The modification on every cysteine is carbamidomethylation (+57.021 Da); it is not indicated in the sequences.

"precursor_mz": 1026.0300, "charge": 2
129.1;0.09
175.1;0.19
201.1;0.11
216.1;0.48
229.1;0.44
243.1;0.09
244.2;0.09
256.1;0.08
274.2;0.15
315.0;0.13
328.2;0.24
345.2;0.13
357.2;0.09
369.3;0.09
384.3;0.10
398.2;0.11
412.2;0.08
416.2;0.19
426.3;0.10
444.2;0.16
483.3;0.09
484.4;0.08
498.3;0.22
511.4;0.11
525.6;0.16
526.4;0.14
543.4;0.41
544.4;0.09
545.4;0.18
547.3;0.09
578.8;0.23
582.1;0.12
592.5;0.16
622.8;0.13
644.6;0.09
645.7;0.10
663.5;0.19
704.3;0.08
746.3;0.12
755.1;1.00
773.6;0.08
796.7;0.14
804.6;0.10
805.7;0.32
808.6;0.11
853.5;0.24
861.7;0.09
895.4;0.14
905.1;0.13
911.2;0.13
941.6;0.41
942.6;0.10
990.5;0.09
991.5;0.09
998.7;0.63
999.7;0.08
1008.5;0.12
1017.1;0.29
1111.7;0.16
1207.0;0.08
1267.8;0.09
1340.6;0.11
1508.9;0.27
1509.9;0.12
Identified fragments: 175.1 is y1; 274.2 is y2; 345.2 is y3; 416.2 is y4; 545.4 is y5; 644.6 is y6; 773.6 is y7; 941.6 is y9; 998.7 is y10; 1111.7 is y11; 1340.6 is y13; 1508.9 is y15; 755.1 is y15 2+; 805.7 is y16 2+; 229.1 is b2; 328.2 is b3; 543.4 is b5; 398.2 is y4-H2O; 808.6 is b8-NH3; 201.1 is a2; 1017.1 is parent-H2O 2+; 544.4 is b5 M+1; 942.6 is y9 M+1; 999.7 is y10 M+1; 1509.9 is y15 M+1
Putative IDs:
  DLVNTPANDLGPAEVEAAVR	probable, 90%
PTMs: none
Theoretical neutral mass: 2050.0331 Da
Precursor mass error: +6.0 ppm
Cleavages seen: 15 of 19
Species: Methylorubrum extorquens
Measured neutral mass: 2050.045 Da
Order not shown by the fragments: D1-L2, P6-A7, N8-D9, P12-A13

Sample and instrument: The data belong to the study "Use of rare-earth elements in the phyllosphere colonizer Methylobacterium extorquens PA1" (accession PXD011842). Species: Methylorubrum extorquens PA1. Proteolysis was carried out with trypsin. Spectra were recorded on Orbitrap Fusion using HCD fragmentation. Fragment tolerance: 0.5 m/z.